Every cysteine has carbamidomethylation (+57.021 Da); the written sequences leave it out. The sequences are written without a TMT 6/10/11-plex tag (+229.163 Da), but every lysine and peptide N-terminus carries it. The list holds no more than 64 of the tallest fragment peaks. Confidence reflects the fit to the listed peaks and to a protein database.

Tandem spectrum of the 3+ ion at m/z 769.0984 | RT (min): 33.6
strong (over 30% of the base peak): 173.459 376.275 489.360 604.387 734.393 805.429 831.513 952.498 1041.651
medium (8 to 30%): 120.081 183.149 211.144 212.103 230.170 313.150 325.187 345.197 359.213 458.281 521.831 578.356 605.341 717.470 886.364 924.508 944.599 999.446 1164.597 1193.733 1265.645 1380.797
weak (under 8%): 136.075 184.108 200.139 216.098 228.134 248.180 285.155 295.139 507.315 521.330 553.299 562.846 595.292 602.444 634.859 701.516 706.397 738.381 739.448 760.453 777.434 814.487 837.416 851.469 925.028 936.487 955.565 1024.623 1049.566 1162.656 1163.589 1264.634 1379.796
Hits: {"EVFEAFPNTPINIDIK": "99%"}
Calculated mass: 2304.2771 Da
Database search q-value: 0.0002
Protein match: Lysophospholipase D GDPD1 (GDPD1, Q8N9F7)
Residues: 138-153
Marked peaks: y1 = 376.275, y2 = 489.360, y3 = 604.387, y4 = 717.470, y5 = 831.513, y6 = 944.599, y7 = 1041.651, y7 2+ = 521.330, y14 2+ = 924.508, b1 = 359.213, b2 = 458.281, b4 = 734.393, b5 = 805.429, b6 = 952.498, b8 = 1163.589, b9 = 1264.634, y5-NH3 = 814.487, y7-NH3 = 1024.623, y8-H2O 2+ = 562.846, a4 = 706.397, a5 = 777.434, int PI-CO = 183.149, int PN-CO = 184.108, int IN-CO = 200.139, int PI = 211.144, int PN = 212.103, int NT = 216.098, int IN = 228.134, int PNT-H2O = 295.139, int PNT = 313.150, int PIN = 325.187, int PINID = 553.299, immonium F = 120.081, tag ion = 230.170, b8 iso1 = 1164.597, b9 iso1 = 1265.645
Probable second peptide in the scan: MYCSDLLNPNLKDTVICAMK [z=4] - y2 = 507.315, y3 = 578.356, y4 = 738.381, y5 = 851.469, b5 = 886.364, b6 = 999.446

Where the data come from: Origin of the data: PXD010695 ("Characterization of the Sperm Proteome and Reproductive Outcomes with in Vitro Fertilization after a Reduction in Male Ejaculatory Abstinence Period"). The sample comes from Homo sapiens. Cleaved with trypsin. Measured on Orbitrap Fusion (HCD).